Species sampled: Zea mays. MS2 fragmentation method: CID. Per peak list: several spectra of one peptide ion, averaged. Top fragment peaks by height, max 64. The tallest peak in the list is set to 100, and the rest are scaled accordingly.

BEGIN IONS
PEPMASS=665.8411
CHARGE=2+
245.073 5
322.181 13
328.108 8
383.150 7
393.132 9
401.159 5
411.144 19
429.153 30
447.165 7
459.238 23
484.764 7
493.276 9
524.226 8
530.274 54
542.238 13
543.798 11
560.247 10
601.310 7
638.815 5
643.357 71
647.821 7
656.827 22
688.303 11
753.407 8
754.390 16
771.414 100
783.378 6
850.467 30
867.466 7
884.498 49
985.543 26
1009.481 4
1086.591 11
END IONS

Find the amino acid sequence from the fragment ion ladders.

The neutral mass calculated from the precursor m/z 665.8411 and charge 2+ is 1329.668 Da.

For the y series, read from the C-terminus and start from water plus a proton (19.018):
y2 322.181: +303.163 = a mass that would fit F + R
y3 459.238: +137.057 = H
y4 530.274: +71.036 = A
y5 643.357: +113.083 = L/I
y6 771.414: +128.057 = Q
y7 884.498: +113.084 = L/I
y8 985.543: +101.045 = T
y9 1086.591: +101.048 = T
From the final y ion to the full peptide (MH+): 244.08 = a mass that would fit D + E, or M(+15.99) + P

With a proton (1.007) as the starting point, the b ladder from the N-terminus reads:
b2 245.073: +244.066 = a mass that would fit D + E
b4 447.165: +202.092 = a mass that would fit A + M, or C + V, or T + T
b5 560.247: +113.082 = L/I
b6 688.303: +128.056 = Q
b 1009.481: +321.178 = unidentified residues
What is left from the last b ion to MH+ less water: 303.18 = a mass that would fit F + R

Result: [gap 244.066]TTLQLAH[gap 303.163], incomplete where a mass is shown. Read L as L or I.

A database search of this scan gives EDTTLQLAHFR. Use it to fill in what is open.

The gap of 244.066 is ED, calculated 244.070.
The gap of 303.163 is FR, calculated 303.170.
Calculated mass 1329.668 Da; observed 1329.668 Da.

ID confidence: almost certain
Peak identities: 245.073 = b2 | 322.181 = y2 | 328.108 = b3-18 | 429.153 = b4-18 | 447.165 = b4 | 459.238 = y3 | 484.764 = y8-17^2 | 493.276 = y8^2 | 530.274 = y4 | 542.238 = b5-18 | 543.798 = y9^2 | 560.247 = b5 | 601.310 = y10^2 | 643.357 = y5 | 656.827 = precursor-18^2 | 688.303 = b6 | 754.390 = y6-17 | 771.414 = y6 | 783.378 = b7-18 | 867.466 = y7-17 | 884.498 = y7 | 985.543 = y8 | 1009.481 = b9 | 1086.591 = y9